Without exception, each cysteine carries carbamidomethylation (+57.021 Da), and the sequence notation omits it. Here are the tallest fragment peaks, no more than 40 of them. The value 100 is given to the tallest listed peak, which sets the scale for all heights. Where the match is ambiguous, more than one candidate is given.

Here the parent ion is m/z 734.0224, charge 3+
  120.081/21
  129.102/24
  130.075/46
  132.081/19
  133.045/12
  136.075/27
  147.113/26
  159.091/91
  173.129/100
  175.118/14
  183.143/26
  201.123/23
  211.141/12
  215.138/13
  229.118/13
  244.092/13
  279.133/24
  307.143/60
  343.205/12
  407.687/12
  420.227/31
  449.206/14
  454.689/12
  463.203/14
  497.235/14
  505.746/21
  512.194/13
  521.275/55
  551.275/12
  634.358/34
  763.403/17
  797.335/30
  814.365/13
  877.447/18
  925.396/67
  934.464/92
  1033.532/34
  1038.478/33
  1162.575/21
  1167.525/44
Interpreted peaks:
147.113,y1 +K
307.143,y2 +C
420.227,y3 +L
521.275,y4 +T
634.358,y5 +L
763.403,y6 +E
877.447,y7 +N
934.464,y8 +G
1033.532,y9 +V
1162.575,y10 +E
551.275,b4
797.335,b6 +MD
925.396,b7 +Q
463.203,b7^2+
1038.478,b8 +L
1167.525,b9 +E
129.102,y1-H2O
454.689,b7-NH3^2+
201.123,internal EV-CO
215.138,internal LT
229.118,internal EV
244.092,internal DQ
512.194,internal HMDQ
159.091,imm W
Proposed sequence: WQVHMDQLEVGNELTLCK (99%)
Elemental formula: C95H150N26O30S2
Calculated mass: 2199.0453 Da
Share of listed intensity explained: 67%
Cleavages seen: 13 of 17
Residues whose order the peaks leave open: W1-H4, M5-D6

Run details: Organism(s): Mus musculus. Sample details: material: neural stem cell line from fetal forebrain. Digested with trypsin. Instrument: Q Exactive.